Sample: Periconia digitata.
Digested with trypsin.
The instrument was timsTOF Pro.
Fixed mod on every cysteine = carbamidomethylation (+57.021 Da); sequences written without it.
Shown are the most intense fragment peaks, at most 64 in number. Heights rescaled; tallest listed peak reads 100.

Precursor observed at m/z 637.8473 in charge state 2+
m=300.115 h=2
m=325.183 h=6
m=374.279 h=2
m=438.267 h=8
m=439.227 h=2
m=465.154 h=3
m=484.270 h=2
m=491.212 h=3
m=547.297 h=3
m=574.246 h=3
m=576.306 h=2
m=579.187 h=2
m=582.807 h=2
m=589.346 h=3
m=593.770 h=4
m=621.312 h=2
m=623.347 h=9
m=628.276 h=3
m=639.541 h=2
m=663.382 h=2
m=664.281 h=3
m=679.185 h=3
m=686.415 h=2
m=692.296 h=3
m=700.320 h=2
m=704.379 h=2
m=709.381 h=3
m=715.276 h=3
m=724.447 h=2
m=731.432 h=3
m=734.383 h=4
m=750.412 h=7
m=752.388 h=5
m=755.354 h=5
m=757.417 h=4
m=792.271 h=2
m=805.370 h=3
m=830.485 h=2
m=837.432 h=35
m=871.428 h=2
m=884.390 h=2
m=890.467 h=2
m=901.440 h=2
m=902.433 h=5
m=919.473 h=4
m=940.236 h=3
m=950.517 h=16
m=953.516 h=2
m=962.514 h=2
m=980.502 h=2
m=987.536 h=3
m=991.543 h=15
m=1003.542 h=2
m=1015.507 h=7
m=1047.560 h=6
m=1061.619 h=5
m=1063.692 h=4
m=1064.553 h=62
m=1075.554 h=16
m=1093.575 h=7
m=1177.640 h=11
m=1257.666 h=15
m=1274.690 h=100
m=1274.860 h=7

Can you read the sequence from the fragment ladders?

In neutral form, the 2+ precursor at m/z 637.8473 has a mass of 1273.680 Da.

Beginning at water plus a proton (19.018), read the y ions from the C-terminus:
y? 750.412: +731.394 = a gap of unknown composition
y? 837.432: +87.020 = S
y? 950.517: +113.085 = L/I
y? 1064.553: +114.036 = N
y? 1177.640: +113.087 = L/I
What remains between the final y ion and the whole peptide (MH+)? 97.05 = P

b-ion series, N-terminus onward, starting at 1.007 (a proton):
b? 325.183: +324.176 = a gap of unknown composition
b? 438.267: +113.084 = L/I
b? 755.354: +317.087 = a gap of unknown composition
b? 902.433: +147.079 = F
b? 1015.507: +113.074 = L/I
Whole peptide (MH+, less water) minus the last b ion: 241.17 = a mass that would fit K + L/I

Across the two ladders, b 755.354 to the complement of y 750.412: 230.07 = a mass that would fit D + D, or E + T

Result: PLNLS(230.07 Da)FL(241.17 Da), incomplete where a mass is shown. L is written for L/I.

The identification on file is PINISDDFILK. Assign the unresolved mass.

DD accounts for the 230.07 gap (calc. 230.054).
LK accounts for the 241.17 gap (calc. 241.179).
Peptide mass: 1273.692 Da (calculated).

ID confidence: secure
Identified fragments: b3 at 325.183 | b4 at 438.267 | DDFI internal at 491.212 | y6 at 750.412 | b7 at 755.354 | y7 at 837.432 | b8 at 902.433 | y8 at 950.517 | b9 at 1015.507 | y9 at 1064.553 | y10 at 1177.640 | prec at 1274.690